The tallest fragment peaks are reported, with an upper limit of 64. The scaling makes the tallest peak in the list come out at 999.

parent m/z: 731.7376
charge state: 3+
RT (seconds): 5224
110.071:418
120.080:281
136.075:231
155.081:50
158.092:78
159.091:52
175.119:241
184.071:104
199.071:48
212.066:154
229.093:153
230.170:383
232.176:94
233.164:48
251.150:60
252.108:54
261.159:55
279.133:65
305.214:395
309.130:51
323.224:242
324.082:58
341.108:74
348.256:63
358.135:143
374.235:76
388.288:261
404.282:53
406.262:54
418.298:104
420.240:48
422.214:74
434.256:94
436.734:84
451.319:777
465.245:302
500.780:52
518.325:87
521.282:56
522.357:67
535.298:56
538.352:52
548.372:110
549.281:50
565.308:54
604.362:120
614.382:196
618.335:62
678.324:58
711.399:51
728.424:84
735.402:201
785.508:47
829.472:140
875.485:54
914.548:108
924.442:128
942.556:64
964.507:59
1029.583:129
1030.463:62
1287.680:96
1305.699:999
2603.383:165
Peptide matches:
#1 NNEFIVIHNGIITNYK(+304.21) (confidence 0.90)
Calculated mass: 2192.1914 Da; Explained intensity: 37%; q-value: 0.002; Stretches of unproven order: F4-I11
Annotated peaks: imm H at 110.071, imm F at 120.080, imm Y at 136.075, b2-NH3 at 212.066, b2 at 229.093, cleaved tag at 305.214, HNG internal at 309.130, b3-NH3 at 341.108, b3 at 358.135, IHNG internal at 422.214, y1 at 451.319, y2 at 614.382, y3-NH3 at 711.399, y3 at 728.424, y4 at 829.472, y5 at 942.556

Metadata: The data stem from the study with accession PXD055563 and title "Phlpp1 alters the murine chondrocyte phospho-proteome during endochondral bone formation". The material is from Mus musculus. Experimental condition: material: chondrocytes; extract: total protein (unenriched); fraction: 05. The sample was digested using trypsin. Tandem mass spectra were obtained on Orbitrap Fusion Lumos.